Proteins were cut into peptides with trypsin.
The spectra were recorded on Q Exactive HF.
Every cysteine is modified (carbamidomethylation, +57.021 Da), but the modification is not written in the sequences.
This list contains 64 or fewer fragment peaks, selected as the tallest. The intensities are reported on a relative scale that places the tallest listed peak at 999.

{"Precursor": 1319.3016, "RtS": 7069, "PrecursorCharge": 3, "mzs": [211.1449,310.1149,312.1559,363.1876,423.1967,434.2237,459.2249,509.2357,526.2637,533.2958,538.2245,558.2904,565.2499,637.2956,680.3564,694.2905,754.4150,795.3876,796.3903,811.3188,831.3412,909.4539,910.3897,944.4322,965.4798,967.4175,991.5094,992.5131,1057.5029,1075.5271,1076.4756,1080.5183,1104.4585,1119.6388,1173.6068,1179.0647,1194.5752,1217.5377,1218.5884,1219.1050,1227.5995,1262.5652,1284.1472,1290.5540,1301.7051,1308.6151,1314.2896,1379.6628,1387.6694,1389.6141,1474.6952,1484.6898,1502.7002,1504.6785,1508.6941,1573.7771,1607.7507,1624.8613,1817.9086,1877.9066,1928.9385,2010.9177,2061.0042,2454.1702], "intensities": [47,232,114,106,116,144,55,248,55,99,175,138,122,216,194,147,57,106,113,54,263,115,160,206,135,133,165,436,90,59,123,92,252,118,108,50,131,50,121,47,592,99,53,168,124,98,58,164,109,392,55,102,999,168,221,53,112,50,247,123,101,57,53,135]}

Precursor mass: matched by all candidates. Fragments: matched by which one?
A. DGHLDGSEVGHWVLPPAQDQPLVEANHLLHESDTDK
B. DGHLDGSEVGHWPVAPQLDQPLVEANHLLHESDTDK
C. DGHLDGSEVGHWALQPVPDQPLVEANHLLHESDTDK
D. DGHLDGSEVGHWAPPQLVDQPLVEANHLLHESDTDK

It's A: DGHLDGSEVGHWVLPPAQDQPLVEANHLLHESDTDK. b and y ions that find a matching peak: 29 for A, 23 for B, 24 for C and 24 for D.

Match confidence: firm
Fragment ions: y3 (363.1876); y5 (565.2499); y6 (694.2905); y7 (831.3412); y8 (944.4322); y9 (1057.5029); y10 (1194.5752); y11 (1308.6151); y12 (1379.6628); y13 (1508.6941); y14 (1607.7507); y16 (1817.9086); y16^2+ (909.4539); y18 (2061.0042); y21^2+ (1179.0647); y22 (2454.1702); y22^2+ (1227.5995); y23^2+ (1284.1472); b3 (310.1149); b4 (423.1967); b5 (538.2245); b8 (811.3188); b9 (910.3897); b10 (967.4175); b11 (1104.4585); b12 (1290.5540); b13 (1389.6141); b14 (1502.7002); b19 (2010.9177); y14-18^2+ (795.3876); y17-17 (1928.9385); y22-18^2+ (1218.5884); y22-17^2+ (1219.1050); b14-18 (1484.6898); b18-18 (1877.9066); a11 (1076.4756); LP internal (211.1449); PPAQD internal (509.2357); PPAQDQ internal (637.2956)